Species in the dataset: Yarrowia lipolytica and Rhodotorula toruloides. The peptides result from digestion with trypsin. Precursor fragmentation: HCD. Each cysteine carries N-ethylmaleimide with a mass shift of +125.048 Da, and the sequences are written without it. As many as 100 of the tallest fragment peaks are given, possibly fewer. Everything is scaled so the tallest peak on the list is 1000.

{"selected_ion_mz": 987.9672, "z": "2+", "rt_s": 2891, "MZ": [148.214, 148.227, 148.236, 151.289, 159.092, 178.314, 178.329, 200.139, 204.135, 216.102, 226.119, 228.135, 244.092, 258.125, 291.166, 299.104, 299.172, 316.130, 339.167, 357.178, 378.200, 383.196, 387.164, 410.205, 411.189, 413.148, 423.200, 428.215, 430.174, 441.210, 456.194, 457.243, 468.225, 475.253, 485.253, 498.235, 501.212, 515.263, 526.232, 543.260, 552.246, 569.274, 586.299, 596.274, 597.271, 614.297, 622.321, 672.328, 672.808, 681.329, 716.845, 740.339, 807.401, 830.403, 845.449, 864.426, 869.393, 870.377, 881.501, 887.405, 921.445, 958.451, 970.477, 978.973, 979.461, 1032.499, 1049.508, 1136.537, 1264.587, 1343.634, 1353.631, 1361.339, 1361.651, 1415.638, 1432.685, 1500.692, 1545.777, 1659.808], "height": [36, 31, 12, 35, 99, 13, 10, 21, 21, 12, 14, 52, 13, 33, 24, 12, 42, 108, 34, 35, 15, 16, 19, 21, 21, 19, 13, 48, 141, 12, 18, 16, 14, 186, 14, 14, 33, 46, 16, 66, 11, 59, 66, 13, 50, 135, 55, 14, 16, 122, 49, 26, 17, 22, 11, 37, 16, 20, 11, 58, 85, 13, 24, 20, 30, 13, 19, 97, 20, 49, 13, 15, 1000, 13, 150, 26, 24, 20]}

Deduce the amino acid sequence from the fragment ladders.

The neutral mass of the precursor (m/z 987.9672, 2+) is 1973.920 Da.

With water plus a proton (19.018) as the starting point, the y ladder from the C-terminus reads:
y2 204.135: +185.117 = a gap that fits G + K (order open)
y3 291.166: +87.031 = S
y4 378.200: +87.034 = S
y5 475.253: +97.053 = P
y6 622.321: +147.068 = F
y8 807.401: +185.080 = a gap that fits A + N, or G + Q (order open)
y9 864.426: +57.025 = G
y10 921.445: +57.019 = G
y11 1049.508: +128.063 = Q
y12 1136.537: +87.029 = S
y13 1264.587: +128.050 = Q
y14 1361.651: +97.064 = P
y15 1432.685: +71.034 = A
y16 1545.777: +113.092 = L/I
y17 1659.808: +114.031 = N
Difference between MH+ and the last y ion: 315.12 = a gap that fits E + W (order open)

Take a proton (1.007) as the start and read the b series from the N-terminus:
b2 316.130: +315.123 = a gap that fits E + W (order open)
b3 430.174: +114.044 = N
b4 543.260: +113.086 = L/I
b5 614.297: +71.037 = A
b? 1353.631: +739.334 = unidentified residues
b? 1500.692: +147.061 = F

Sequence with mass gaps: [315.123]NLAPQSQGG[185.080]FPSS[185.117]. Leu and Ile weigh the same, so both are written L.

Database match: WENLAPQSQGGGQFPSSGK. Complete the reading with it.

Gap 315.123 -> WE (315.122)
Gap 185.080 -> GQ (185.080)
Gap 185.117 -> GK (185.116)
Its calculated mass is 1973.923 Da, and the precursor gives 1973.920.

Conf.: 99%
Matched peaks: {"y2": 204.135, "y3": 291.166, "y4": 378.200, "y5": 475.253, "y6": 622.321, "y8": 807.401, "y9": 864.426, "y10": 921.445, "y11": 1049.508, "y12": 1136.537, "y13": 1264.587, "y14": 1361.651, "y14^2+": 681.329, "y15": 1432.685, "y15^2+": 716.845, "y16": 1545.777, "y17": 1659.808, "y17^2+": 830.403, "b2": 316.130, "b3": 430.174, "b4": 543.260, "b5": 614.297, "b13": 1353.631, "b14": 1500.692, "y5-H2O": 457.243, "y14-H2O": 1343.634, "y14-H2O^2+": 672.328, "y14-NH3^2+": 672.808, "b3-NH3": 413.148, "b4-NH3": 526.232, "b5-NH3": 597.271, "a4": 515.263, "a5": 586.299, "precursor-H2O^2+": 978.973, "precursor-NH3^2+": 979.461, "internal-NL-CO": 200.139, "internal-PQ": 226.119, "internal-NL": 228.135, "internal-EN": 244.092, "internal-NLA": 299.172, "internal-ENL-H2O": 339.167, "internal-ENL": 357.178, "internal-ENLA": 428.215, "internal-PQSQ": 441.210, "internal-PQSQG": 498.235, "immonium W": 159.092}